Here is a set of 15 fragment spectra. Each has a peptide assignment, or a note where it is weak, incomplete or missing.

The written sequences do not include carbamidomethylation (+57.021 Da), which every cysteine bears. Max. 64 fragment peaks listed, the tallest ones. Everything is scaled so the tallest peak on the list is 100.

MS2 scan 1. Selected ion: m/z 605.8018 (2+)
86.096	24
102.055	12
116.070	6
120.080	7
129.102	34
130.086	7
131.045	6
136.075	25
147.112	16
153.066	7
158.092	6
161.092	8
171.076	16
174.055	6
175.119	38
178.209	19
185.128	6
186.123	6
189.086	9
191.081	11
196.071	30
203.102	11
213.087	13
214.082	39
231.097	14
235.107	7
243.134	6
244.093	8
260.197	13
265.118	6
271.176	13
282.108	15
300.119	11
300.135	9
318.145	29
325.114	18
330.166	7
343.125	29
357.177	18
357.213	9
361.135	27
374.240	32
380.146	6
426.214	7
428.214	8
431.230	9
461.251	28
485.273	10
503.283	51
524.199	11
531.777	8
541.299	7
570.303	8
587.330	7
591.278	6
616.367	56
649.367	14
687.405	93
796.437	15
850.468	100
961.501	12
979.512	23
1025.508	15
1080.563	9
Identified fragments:
y1 +K	147.112
y2 +L	260.197
y3 +N	374.240
y4 +E	503.283
y5 +I	616.367
y6 +A	687.405
y7 +Y	850.468
y8 +E	979.512
y9 +T	1080.563
b2 +(ac)-ST	231.097
y1-H2O	129.102
y1-NH3	130.086
y3-NH3	357.213
y4-H2O	485.273
y8-H2O	961.501
y9-H2O²⁺	531.777
b2-H2O	213.087
a1	102.055
a2	203.102
int AI	185.128
int YA	235.107
int IE	243.134
int EN	244.093
int IEN	357.177
int AIEN	428.214
Imm-L/I	86.096
Imm-Y	136.075
Matches:
1. (ac)-STEYAIENLK at M+1: 90%
Modifications: acetylation on the N-terminus
Precursor neutral mass: 1209.589 Da (M+1 peak)

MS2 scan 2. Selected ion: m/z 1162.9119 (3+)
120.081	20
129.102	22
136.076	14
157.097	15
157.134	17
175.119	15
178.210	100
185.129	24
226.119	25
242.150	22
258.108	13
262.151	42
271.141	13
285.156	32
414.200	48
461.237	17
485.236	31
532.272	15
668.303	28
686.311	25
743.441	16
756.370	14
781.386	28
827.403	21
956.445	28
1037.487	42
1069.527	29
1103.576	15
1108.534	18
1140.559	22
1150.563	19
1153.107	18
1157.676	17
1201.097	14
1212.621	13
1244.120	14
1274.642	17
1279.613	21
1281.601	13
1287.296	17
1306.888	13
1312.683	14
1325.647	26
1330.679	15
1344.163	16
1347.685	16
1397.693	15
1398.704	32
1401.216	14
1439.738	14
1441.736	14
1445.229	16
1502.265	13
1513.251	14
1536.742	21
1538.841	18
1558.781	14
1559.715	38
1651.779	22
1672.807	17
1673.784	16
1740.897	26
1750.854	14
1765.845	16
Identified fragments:
y5	461.237
y6 +A	532.272
y8 +SH	756.370
y9 +A	827.403
y10 +E	956.445
y11 +I	1069.527
y12 +A	1140.559
y14 +NA	1325.647
y16 +SM(ox)	1559.715
y17 +L	1672.807
y22²⁺	1108.534
y25²⁺ +SIA	1244.120
y27²⁺ +IS	1344.163
y31²⁺	1536.742
b3 +(ac)-LQ(deam)E	414.200
b4 +A	485.236
b6 +NS	686.311
b29²⁺	1513.251
y1-H2O	129.102
b6-H2O	668.303
b7-H2O	781.386
int AGE	258.108
y17+i	1673.784
Matches:
1. (ac)-LQ(deam)EANSLISSIASQTNLLSM(ox)NAAIEASHAGEAGK at M+1: 98%
Modifications: acetylation on the N-terminus, deamidation on Q2 and oxidation on M20
Precursor neutral mass: 3485.714 Da (M+1 peak)

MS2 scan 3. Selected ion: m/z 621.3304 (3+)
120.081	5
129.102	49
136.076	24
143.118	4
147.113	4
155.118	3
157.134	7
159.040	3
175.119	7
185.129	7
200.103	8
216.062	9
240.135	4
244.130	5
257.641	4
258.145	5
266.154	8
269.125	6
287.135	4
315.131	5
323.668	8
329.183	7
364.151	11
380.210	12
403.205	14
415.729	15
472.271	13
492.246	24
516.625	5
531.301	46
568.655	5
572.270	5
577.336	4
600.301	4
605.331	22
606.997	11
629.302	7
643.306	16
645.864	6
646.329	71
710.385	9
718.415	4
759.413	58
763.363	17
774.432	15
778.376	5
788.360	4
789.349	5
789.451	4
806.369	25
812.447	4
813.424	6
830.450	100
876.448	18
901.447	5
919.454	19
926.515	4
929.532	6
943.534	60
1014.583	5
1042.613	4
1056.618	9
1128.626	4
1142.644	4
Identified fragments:
y1 +R	175.119
y3 +NN	403.205
y4 +K	531.301
y4²⁺	266.154
y5 +D	646.329
y5²⁺	323.668
y6 +I	759.413
y6²⁺	380.210
y7 +A	830.450
y7²⁺	415.729
y8 +L	943.534
y8²⁺	472.271
y9 +I	1056.618
y11²⁺ +AY	645.864
y12²⁺ +E	710.385
y13²⁺ +K	774.432
y13³⁺	516.625
y15³⁺ +GV	568.655
y4-NH3²⁺	257.641
y5-NH3	629.302
y7-H2O	812.447
y7-NH3	813.424
y8-NH3	926.515
int LA-CO	157.134
int LA	185.129
int KE-H2O	240.135
int DK	244.130
int KE	258.145
int KEA	329.183
int EAY	364.151
int KEAY	492.246
Imm-Y	136.076
Matches:
1. (ac)-DGVKEAYILAIDKNNR at M+1: 90%
Modifications: acetylation on the N-terminus
Precursor neutral mass: 1860.969 Da (M+1 peak)

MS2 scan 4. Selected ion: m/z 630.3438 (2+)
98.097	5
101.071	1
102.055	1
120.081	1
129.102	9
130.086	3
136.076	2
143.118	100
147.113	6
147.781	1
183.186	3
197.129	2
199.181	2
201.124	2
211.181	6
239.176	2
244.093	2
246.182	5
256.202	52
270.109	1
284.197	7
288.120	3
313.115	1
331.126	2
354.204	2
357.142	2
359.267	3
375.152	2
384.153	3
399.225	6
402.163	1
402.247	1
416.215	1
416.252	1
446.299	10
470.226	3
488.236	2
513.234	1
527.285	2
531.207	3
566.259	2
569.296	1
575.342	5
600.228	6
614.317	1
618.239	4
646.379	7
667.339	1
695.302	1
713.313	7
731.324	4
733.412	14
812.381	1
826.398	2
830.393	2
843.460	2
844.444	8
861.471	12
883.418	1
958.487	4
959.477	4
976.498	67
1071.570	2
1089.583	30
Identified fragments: nothing assigned
Matches: unidentified
Precursor neutral mass: 1258.673 Da

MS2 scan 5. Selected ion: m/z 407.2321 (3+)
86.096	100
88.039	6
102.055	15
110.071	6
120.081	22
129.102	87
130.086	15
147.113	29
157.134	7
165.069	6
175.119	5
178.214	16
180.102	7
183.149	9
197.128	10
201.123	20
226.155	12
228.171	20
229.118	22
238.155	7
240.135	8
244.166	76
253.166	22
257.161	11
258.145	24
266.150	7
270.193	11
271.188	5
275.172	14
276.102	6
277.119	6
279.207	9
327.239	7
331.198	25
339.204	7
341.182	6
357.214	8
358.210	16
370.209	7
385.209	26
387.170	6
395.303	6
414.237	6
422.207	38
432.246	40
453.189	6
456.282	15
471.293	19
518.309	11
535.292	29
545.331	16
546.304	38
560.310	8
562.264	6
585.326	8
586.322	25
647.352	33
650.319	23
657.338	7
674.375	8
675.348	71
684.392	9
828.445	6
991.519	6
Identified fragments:
y1 +K	147.113
y2 +Q	275.172
y3 +M(ox)	422.207
y4 +L	535.292
y5 +D	650.319
y8 +VEL	991.519
y9²⁺ +K	560.310
b2 +VK	228.171
b3 +V	327.239
b4 +E	456.282
b6 +LD	684.392
y1-H2O	129.102
y1-NH3	130.086
y2-H2O	257.161
y2-NH3	258.145
y3-CH4SO	358.210
y4-CH4SO	471.293
y5-CH4SO	586.322
y7-CH4SO	828.445
int KVE-H2O	339.204
int KVE	357.214
Imm-L/I	86.096
Imm-D	88.039
Imm-E	102.055
Matches:
1. VKVELDLM(ox)QK at M+1: 99%
Modifications: oxidation on M8
Precursor neutral mass: 1218.674 Da (M+1 peak)

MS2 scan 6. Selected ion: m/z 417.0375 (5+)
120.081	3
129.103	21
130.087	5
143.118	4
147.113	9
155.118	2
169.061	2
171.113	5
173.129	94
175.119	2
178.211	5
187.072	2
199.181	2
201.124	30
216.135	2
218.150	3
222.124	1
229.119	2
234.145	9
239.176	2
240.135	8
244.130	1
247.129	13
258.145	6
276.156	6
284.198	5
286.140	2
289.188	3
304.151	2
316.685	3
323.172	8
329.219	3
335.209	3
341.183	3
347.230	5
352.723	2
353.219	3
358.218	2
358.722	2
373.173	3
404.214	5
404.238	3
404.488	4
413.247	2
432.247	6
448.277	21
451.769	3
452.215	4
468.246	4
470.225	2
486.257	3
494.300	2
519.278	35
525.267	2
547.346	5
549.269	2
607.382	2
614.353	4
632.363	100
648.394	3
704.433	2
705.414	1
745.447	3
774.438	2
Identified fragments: nothing assigned
Matches: unknown
Precursor neutral mass: 2080.151 Da

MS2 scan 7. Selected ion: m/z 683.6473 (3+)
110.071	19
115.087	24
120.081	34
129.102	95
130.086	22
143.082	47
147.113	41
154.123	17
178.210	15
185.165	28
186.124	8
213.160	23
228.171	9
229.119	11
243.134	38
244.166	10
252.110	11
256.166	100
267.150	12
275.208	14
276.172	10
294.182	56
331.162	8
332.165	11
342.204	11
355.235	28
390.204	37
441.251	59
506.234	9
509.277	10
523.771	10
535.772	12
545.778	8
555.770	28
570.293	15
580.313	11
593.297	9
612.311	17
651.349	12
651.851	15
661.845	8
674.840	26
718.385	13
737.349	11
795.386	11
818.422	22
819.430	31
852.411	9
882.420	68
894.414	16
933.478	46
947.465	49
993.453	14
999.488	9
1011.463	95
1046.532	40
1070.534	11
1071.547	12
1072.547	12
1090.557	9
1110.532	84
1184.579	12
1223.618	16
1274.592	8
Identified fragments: nothing assigned
Matches: no peptide assigned
Precursor neutral mass: 2047.920 Da

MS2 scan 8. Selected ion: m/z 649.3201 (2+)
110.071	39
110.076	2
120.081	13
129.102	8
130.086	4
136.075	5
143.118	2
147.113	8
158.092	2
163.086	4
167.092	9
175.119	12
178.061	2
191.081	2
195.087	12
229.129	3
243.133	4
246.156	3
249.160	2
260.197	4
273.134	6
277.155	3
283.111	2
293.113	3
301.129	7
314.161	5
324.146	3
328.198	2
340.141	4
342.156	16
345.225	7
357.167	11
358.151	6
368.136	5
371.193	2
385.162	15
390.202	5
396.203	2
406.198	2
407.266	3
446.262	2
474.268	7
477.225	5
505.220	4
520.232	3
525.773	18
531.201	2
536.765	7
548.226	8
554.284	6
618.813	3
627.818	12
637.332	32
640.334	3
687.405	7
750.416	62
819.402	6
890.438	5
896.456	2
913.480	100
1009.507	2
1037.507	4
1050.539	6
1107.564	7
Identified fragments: nothing assigned
Matches: none found
Precursor neutral mass: 1296.626 Da

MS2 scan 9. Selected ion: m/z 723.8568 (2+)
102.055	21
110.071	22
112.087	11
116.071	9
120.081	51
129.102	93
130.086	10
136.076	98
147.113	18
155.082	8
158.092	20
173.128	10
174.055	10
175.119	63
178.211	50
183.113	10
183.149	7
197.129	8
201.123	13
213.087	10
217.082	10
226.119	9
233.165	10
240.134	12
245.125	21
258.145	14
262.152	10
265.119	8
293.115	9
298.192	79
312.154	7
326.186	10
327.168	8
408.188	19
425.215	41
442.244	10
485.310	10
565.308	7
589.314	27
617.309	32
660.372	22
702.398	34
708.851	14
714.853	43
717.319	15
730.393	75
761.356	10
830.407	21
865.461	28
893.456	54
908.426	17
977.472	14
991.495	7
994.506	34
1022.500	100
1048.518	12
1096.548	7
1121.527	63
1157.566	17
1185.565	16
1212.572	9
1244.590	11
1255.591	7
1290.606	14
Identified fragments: nothing assigned
Matches: unknown
Precursor neutral mass: 1445.699 Da

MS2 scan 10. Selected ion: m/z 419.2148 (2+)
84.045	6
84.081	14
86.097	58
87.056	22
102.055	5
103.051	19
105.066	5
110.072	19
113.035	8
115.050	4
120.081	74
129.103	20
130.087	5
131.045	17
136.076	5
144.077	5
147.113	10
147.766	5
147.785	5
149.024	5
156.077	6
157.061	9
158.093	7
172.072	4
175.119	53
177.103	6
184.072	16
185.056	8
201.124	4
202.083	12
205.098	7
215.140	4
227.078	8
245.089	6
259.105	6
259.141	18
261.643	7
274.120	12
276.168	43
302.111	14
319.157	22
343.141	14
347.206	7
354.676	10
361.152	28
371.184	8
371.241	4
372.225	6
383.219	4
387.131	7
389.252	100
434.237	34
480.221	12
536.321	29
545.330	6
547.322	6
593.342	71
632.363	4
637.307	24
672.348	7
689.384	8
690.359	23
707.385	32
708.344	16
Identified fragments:
y1 +R	175.119
y2 +T	276.168
y3 +L	389.252
y4 +F	536.321
y5 +G	593.342
y6 +N	707.385
y1-NH3	158.093
y2-NH3	259.141
y3-H2O	371.241
y3-NH3	372.225
y6-NH3	690.359
a1	102.055
int NG-CO	144.077
int NG	172.072
int GF-CO	177.103
int GF	205.098
int LT	215.140
Imm-L/I	86.097
Imm-N	87.056
Imm-F	120.081
Matches:
1. (ac)-SNGFLTR at M+1: 70%
2. (ac)-SN(deam)GFLTR: 15%
Deamidation and a 13C precursor both add about 1 Da.
Precursor neutral mass: 836.415 Da (M+1 peak)

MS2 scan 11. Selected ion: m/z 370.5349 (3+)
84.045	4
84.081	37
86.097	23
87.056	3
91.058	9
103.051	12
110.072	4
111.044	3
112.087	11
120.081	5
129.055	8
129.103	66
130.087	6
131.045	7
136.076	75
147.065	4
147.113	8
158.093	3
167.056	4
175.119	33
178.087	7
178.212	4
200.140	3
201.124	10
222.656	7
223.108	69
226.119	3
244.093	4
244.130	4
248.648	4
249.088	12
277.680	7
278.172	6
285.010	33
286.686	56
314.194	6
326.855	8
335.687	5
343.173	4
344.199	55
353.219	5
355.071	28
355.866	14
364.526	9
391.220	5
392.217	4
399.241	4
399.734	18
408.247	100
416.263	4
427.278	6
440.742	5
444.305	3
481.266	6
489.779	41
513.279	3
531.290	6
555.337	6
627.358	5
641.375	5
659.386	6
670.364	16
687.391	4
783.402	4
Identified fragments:
y1 +R	175.119
y3 +LR	444.305
y3²⁺	222.656
y4²⁺ +Q	286.686
y5 +D	687.391
y5²⁺	344.199
y6²⁺ +K	408.247
y7²⁺ +Y	489.779
y7³⁺	326.855
y1-NH3	158.093
y2-NH3	314.194
y3-NH3	427.278
y4-NH3	555.337
y4-NH3²⁺	278.172
y5-NH3	670.364
y5-NH3²⁺	335.687
y6-H2O²⁺	399.241
y6-NH3²⁺	399.734
y7-NH3²⁺	481.266
int DQ	244.093
int KD	244.130
int DQLR	513.279
Imm-Q-NH3	84.045
Imm-K-NH3	84.081
Imm-L/I	86.097
Imm-R-NH3	112.087
Imm-Y	136.076
Matches:
1. (ac)-SYKDQLRR at M+2: 90%
Modifications: acetylation on the N-terminus
Precursor neutral mass: 1108.583 Da (M+2 peak)

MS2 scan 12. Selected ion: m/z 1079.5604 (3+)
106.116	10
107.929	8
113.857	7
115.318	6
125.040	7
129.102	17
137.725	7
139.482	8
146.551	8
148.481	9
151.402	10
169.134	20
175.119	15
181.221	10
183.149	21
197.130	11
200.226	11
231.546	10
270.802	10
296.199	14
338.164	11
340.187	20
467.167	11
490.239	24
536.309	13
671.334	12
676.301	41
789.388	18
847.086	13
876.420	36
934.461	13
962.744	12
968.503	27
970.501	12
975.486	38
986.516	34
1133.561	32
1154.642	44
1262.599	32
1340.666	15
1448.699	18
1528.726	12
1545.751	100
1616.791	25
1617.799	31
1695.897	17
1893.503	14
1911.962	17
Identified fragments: nothing assigned
Matches: not identified
Precursor neutral mass: 3235.659 Da

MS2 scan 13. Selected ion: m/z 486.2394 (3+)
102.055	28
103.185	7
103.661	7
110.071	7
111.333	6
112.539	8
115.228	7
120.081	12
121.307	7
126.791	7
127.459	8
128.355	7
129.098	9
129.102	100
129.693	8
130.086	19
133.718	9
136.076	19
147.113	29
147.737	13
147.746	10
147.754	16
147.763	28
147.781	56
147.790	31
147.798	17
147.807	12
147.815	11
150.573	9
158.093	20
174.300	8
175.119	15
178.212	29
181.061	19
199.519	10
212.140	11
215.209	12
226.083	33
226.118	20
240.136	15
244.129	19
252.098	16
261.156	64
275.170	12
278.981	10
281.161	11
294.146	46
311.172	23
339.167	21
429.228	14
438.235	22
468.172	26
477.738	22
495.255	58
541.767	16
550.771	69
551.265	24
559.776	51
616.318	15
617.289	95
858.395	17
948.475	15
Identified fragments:
y1 +K	147.113
y2 +N	261.156
y8²⁺	438.235
y9²⁺ +N	495.255
y10²⁺ +E	559.776
y11²⁺ +I	616.318
b2 +(pyro)-QN	226.083
b3 +I	339.167
y1-H2O	129.102
y1-NH3	130.086
y2-NH3	244.129
y8-H2O²⁺	429.228
y10-H2O²⁺	550.771
y10-NH3²⁺	551.265
a3	311.172
Imm-E	102.055
Matches:
1. (pyro)-QNIENGGEKKN(deam)NK: 75%
2. (pyro)-QNIEN(deam)GGEKKNNK: 20%
Positional isomers that this scan does not fully resolve.
Precursor neutral mass: 1455.696 Da

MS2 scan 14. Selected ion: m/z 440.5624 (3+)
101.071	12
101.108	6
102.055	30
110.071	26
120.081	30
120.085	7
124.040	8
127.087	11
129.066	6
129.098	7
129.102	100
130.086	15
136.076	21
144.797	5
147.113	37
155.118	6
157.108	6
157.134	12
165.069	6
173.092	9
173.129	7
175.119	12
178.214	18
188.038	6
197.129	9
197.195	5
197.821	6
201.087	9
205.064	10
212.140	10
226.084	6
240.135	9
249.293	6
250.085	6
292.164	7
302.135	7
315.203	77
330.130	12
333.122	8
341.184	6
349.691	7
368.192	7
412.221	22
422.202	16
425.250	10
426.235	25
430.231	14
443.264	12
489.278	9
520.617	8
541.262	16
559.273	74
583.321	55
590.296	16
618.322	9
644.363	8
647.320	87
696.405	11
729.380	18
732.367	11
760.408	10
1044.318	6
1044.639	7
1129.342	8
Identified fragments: nothing assigned
Matches: no reliable match
Precursor neutral mass: 1318.665 Da

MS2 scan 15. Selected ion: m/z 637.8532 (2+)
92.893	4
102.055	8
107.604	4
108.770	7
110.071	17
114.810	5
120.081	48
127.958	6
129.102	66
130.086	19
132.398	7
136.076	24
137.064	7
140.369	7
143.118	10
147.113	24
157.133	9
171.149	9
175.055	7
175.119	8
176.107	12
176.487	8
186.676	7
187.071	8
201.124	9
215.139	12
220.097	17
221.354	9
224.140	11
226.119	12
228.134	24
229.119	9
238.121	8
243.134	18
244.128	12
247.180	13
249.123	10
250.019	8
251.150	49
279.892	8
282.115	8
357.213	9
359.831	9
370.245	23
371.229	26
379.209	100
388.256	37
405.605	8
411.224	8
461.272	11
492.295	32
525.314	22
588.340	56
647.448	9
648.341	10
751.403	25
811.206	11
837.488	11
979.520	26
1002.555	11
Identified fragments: nothing assigned
Matches: unassigned
Precursor neutral mass: 1273.692 Da

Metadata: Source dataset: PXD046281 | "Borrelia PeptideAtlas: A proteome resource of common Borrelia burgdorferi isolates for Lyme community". Sample from Borreliella burgdorferi.